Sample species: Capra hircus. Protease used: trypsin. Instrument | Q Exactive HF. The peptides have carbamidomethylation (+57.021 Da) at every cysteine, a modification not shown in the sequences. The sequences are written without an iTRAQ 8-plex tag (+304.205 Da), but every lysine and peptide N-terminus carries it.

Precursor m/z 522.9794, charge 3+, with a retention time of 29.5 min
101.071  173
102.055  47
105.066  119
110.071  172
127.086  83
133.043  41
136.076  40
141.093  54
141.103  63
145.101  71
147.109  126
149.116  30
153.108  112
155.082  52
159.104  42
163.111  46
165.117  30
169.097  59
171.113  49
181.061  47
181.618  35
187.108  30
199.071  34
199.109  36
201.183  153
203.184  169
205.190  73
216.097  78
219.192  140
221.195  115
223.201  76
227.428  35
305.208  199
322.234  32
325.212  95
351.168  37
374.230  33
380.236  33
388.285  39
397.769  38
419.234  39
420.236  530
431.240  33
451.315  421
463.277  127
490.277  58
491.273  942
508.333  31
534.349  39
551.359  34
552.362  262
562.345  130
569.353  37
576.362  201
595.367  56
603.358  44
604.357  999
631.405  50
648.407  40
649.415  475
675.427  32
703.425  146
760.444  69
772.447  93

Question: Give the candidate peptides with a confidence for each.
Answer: DALVSQPTK [almost certain]

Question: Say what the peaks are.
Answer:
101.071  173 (imm(Q))
102.055  47 (none)
105.066  119 (none)
110.071  172 (none)
127.086  83 (none)
133.043  41 (none)
136.076  40 (none)
141.093  54 (none)
141.103  63 (none)
145.101  71 (none)
147.109  126 (none)
149.116  30 (none)
153.108  112 (none)
155.082  52 (none)
159.104  42 (none)
163.111  46 (none)
165.117  30 (none)
169.097  59 (int. VS-H2O)
171.113  49 (none)
181.061  47 (none)
181.618  35 (none)
187.108  30 (int. VS)
199.071  34 (none)
199.109  36 (none)
201.183  153 (none)
203.184  169 (none)
205.190  73 (none)
216.097  78 (int. SQ)
219.192  140 (none)
221.195  115 (none)
223.201  76 (none)
227.428  35 (none)
305.208  199 (none)
322.234  32 (none)
325.212  95 (y3²⁺)
351.168  37 (none)
374.230  33 (none)
380.236  33 (y4-H2O²⁺)
388.285  39 (none)
397.769  38 (none)
419.234  39 (none)
420.236  530 (b1)
431.240  33 (none)
451.315  421 (y1)
463.277  127 (a2)
490.277  58 (none)
491.273  942 (b2)
508.333  31 (none)
534.349  39 (y2-H2O)
551.359  34 (none)
552.362  262 (y2)
562.345  130 (none)
569.353  37 (none)
576.362  201 (a3)
595.367  56 (none)
603.358  44 (none)
604.357  999 (b3)
631.405  50 (y3-H2O)
648.407  40 (none)
649.415  475 (y3)
675.427  32 (a4)
703.425  146 (b4)
760.444  69 (y4-NH3)
772.447  93 (b5-H2O)

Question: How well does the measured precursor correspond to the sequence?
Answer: The theoretical value, m/z 522.9819, yields a relative error of -4.8 ppm.